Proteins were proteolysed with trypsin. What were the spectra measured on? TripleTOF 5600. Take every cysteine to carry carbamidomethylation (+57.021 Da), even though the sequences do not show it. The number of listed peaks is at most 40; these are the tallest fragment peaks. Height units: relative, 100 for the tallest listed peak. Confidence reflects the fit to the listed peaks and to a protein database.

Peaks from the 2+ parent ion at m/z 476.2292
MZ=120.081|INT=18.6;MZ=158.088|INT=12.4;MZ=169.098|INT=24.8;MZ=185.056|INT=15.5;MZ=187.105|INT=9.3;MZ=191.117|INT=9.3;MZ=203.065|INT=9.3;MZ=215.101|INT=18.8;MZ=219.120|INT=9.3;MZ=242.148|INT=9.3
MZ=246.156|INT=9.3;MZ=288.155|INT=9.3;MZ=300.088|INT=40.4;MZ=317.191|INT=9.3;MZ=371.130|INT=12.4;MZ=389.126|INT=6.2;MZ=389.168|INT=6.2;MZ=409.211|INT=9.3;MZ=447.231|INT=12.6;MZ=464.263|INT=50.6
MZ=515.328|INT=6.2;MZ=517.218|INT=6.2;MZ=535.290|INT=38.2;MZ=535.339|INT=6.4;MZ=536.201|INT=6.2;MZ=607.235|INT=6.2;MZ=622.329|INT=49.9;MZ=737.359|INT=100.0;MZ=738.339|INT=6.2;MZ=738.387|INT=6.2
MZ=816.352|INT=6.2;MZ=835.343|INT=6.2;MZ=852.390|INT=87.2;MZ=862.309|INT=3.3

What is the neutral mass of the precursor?
Result 950.444 Da; calc: (m/z − 1.00728) × 2.

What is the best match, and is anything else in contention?
VDDSAFAAR
P(correct): 0.99
Not ruled out: n/a

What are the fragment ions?
246.156	y2
317.191	y3
464.263	y4
535.290	y5
622.329	y6
737.359	y7
852.390	y8
215.101	b2
447.231	y4-NH3
835.343	y8-NH3
187.105	a2
185.056	internal-DS-H2O
203.065	internal-DS
120.081	immonium F

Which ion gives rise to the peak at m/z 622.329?
What appears at m/z 622.329 is y6, namely the last 6 residues (SAFAAR), charge 1+.